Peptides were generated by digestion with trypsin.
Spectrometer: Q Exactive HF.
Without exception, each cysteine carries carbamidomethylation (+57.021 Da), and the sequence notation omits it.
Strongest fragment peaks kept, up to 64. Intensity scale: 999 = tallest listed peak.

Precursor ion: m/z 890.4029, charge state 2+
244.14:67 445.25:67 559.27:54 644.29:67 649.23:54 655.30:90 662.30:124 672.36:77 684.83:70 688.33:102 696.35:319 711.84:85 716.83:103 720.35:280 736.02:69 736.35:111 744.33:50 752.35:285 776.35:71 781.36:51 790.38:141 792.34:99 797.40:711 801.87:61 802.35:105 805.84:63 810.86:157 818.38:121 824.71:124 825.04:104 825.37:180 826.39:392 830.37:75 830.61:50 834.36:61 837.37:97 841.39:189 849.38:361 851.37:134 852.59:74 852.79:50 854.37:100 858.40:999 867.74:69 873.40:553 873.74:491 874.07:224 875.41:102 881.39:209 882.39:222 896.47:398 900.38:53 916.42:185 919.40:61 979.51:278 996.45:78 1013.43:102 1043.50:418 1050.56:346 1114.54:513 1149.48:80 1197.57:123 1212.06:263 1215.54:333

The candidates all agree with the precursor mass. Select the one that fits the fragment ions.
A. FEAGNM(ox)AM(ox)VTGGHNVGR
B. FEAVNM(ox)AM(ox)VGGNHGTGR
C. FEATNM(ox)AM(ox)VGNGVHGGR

The peptide is FEAGNM(ox)AM(ox)VTGGHNVGR (A).

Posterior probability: 99%
Annotation:
445.25 → y4
649.23 → b6-NH3
684.83 → y14-CH4SO++
696.35 → y7
716.83 → y14++
720.35 → y15-CH4SO++
752.35 → y15++
797.40 → y8
858.40 → p-CH4SO++
881.39 → p-H2O++
896.47 → y9
919.40 → b9-CH4SO
979.51 → y10-CH4SO
1043.50 → y10
1114.54 → y11